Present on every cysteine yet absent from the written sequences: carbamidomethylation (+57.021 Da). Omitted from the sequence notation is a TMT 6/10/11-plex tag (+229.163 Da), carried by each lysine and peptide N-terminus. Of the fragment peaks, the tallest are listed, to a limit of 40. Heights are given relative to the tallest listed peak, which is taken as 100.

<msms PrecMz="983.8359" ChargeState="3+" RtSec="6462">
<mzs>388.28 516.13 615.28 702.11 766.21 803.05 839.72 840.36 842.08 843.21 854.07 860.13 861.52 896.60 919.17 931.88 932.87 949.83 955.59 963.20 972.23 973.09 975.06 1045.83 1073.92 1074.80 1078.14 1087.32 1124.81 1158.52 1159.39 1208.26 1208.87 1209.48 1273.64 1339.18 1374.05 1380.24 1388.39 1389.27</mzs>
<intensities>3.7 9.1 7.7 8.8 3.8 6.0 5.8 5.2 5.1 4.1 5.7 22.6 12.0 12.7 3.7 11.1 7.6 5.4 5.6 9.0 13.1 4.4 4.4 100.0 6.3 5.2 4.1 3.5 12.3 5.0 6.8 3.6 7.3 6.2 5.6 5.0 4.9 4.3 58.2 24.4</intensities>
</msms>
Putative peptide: MGSENLNGQLEEFLANIGTSVQNVR (0.99)
PTMs: only the fixed ones | Calculated mass: 2948.4865 Da | Bonds covered: 12 of 24 | Protein match: DCC-interacting protein 13-alpha (Appl1, Q8K3H0)
Peaks accounted for: b17++ 1045.83; b24++ 1388.39; y8 860.13; b14++ 896.60; b19++ 1124.81; b6 861.52; b15++ 931.88; y4 516.13; y6 702.11; y5 615.28; b18++ 1073.92; b13++ 839.72; b10 1273.64; y3 388.28; y10 1087.32

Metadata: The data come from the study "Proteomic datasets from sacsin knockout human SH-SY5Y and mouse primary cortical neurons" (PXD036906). Sample source (organism): Mus musculus. Proteolytic enzyme: trypsin. MS2 fragmentation method: CID. MS2 resolution: low (0.5 m/z tolerance).